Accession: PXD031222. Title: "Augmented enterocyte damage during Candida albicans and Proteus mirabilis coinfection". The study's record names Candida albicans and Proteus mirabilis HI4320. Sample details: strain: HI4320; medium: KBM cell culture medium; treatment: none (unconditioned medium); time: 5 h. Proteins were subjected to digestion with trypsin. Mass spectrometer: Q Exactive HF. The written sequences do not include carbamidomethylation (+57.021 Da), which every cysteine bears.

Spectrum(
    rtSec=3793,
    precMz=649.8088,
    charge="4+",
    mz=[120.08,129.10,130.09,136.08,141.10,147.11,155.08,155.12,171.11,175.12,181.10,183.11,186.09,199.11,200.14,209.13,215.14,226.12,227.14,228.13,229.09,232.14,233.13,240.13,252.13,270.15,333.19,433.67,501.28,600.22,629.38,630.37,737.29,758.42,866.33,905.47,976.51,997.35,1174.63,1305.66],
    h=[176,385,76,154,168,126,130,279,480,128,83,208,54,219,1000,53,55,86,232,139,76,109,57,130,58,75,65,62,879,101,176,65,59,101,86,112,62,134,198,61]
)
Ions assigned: 200.14 -> a2+, 501.28 -> y5+, 171.11 -> PT-CO internal, 199.11 -> PT internal, 1174.63 -> y11+, 629.38 -> y6+, 120.08 -> imm F, 228.13 -> b2+, 155.08 -> PG internal, 175.12 -> y1+, 905.47 -> y8+, 232.14 -> y2+, 758.42 -> y7+, 226.12 -> PGA internal, 181.10 -> PT-H2O internal, 270.15 -> PTA internal, 333.19 -> y3+, 976.51 -> y9+, 1305.66 -> y12+, 252.13 -> PTA-H2O internal, 186.09 -> GAG internal
Interpretation: NIPTPGAGSDDHEMPTAFEKPATGR - fairly confident
Mass error: +1.4 ppm; Cleavages seen: 11 of 24; Protein's organism: Proteus mirabilis; Stretches of unproven order: N1-I2, P3-E13, P15-T16, P21-A22